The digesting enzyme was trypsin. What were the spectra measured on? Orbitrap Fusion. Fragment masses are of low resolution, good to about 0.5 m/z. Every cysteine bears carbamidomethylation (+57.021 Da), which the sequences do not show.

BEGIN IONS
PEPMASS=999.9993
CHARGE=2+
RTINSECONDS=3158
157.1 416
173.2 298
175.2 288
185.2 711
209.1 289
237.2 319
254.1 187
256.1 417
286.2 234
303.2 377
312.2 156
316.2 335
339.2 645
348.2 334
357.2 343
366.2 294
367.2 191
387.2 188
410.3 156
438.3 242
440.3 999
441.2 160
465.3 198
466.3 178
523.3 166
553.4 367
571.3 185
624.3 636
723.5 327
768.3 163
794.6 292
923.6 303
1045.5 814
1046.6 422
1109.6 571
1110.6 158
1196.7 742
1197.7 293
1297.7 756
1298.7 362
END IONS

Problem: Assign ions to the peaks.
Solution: 175.2 (y1) | 303.2 (y2) | 440.3 (y3) | 553.4 (y4) | 624.3 (y5) | 723.5 (y6) | 794.6 (y7) | 923.6 (y8) | 1109.6 (y10) | 1196.7 (y11) | 1297.7 (y12) | 185.2 (b2) | 256.1 (b3) | 357.2 (b4) | 571.3 (b6) | 286.2 (y2-NH3) | 339.2 (b4-H2O) | 438.3 (b5-H2O) | 157.1 (a2 or y1-H2O) | 441.2 (y3 13C) | 1110.6 (y10 13C) | 1197.7 (y11 13C) | 1298.7 (y12 13C)

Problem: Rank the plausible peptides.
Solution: ALATVDMTSGEEAVAIHQR
Assignment confidence: 0.99
Close rivals: none close

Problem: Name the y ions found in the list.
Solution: y1, y2, y3, y4, y5, y6, y7, y8, y10, y11 and y12.

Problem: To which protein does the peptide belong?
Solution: Chorismate synthase (aroC, A0QWQ9), residues 322 to 340.